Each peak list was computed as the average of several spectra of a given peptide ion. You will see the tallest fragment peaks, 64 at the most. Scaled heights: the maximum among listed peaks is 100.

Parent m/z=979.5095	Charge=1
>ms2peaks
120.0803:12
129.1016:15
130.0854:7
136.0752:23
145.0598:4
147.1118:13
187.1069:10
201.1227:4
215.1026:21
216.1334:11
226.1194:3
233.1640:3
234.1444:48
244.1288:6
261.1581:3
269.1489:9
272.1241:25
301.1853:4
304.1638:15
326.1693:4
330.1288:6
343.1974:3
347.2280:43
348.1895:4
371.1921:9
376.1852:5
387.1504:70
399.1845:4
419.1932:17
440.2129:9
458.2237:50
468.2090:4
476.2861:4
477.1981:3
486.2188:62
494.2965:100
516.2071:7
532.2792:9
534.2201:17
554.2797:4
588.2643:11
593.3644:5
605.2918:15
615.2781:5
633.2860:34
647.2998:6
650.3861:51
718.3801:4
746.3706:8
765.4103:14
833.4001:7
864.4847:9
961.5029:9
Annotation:
Imm-F 120.0803
y1-H2O 129.1016
y1 147.1118
a2 187.1069
int LS 201.1227
b2 215.1026
y2-H2O 216.1334
int FL-CO 233.1640
y2 234.1444
int FL 261.1581
int VDG 272.1241
int GVF 304.1638
b3 330.1288
y3 347.2280
int FLS 348.1895
int VDGV 371.1921
b4 387.1504
int DGVF 419.1932
a5 458.2237
b5-H2O 468.2090
y4-H2O 476.2861
b5 486.2188
y4 494.2965
y5 593.3644
a6 605.2918
b6-H2O 615.2781
b6 633.2860
y6 650.3861
a7 718.3801
b7 746.3706
y7 765.4103
b8 833.4001
y8 864.4847
precursor-H2O 961.5029
Sequences that fit: {"DVDGVFLSK": 0.99}
Share of listed intensity explained: 84%; Cleavages seen: 8 of 8

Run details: The sample comes from Homo sapiens. Fragmented using HCD.